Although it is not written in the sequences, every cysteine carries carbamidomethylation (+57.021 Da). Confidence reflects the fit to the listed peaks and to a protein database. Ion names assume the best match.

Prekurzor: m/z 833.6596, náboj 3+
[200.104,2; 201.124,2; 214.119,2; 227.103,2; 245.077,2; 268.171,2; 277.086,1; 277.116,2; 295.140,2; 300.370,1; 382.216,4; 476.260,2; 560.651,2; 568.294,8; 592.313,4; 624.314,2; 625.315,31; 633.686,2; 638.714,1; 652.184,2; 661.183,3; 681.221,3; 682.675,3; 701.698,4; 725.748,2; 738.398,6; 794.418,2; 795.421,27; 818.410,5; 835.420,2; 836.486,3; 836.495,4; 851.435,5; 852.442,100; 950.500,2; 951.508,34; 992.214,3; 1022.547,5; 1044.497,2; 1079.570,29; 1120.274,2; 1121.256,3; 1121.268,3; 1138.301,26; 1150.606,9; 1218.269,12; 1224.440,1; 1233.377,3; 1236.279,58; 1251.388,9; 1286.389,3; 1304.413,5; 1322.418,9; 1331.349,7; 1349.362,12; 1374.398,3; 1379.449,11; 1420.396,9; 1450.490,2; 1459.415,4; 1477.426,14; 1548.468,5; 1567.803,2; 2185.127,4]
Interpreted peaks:
- y8, 852.442
- b9, 1236.279
- y9, 951.508
- y5, 625.315
- y11, 1079.570
- y7, 795.421
- b9-H3PO4, 1138.301
- b12, 1477.426
- b10, 1349.362
- b9-H2O, 1218.269
- b12-H3PO4, 1379.449
- b10-H3PO4, 1251.388
- b11-H3PO4, 1322.418
- b11, 1420.396
- y12, 1150.606
- y4, 568.294
- b10-H2O, 1331.349
- y6, 738.398
- y10, 1022.547
- b13, 1548.468
- b12-H2O, 1459.415
- b11-H2O^2, 701.698
- y3, 382.216
- b8, 1121.256
- b7, 992.214
- y8-NH3, 835.420
- y2, 268.171
- y9^2, 476.260
- b13-H3PO4^2, 725.748
- internal AGA, 200.104
- internal VGG, 214.119
- b13-H3PO4, 1450.490
- internal ED, 245.077
- b2, 277.086
Shortlist:
1. M[Oxidation]ES[Phospho]HS[Phospho]EDEDLAGAVGGLGWNSR[Label:13C(6)] (0.99)
Modified residues: oxidation on M1, phosphorylation on S3, phosphorylation on S5 and a heavy SILAC label on R22
Formula: C89[13C]6H147N29O44P2S
Calculated mass: 2497.9554 Da
Precursor mass error: +0.6 ppm
Share of listed intensity explained: 85%
Bond coverage: 15 of 21
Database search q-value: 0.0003

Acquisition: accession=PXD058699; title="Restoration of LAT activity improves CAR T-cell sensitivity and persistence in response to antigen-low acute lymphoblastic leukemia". The sample was sourced from Homo sapiens. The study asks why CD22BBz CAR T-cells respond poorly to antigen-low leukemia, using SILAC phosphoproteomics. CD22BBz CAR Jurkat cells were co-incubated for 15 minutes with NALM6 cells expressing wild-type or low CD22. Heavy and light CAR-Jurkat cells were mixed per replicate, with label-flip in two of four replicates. Digestion of the proteins employed trypsin. Spectra from Q Exactive HF-X. Processing: isotope clusters collapsed and converted to charge 1; other peaks left as measured.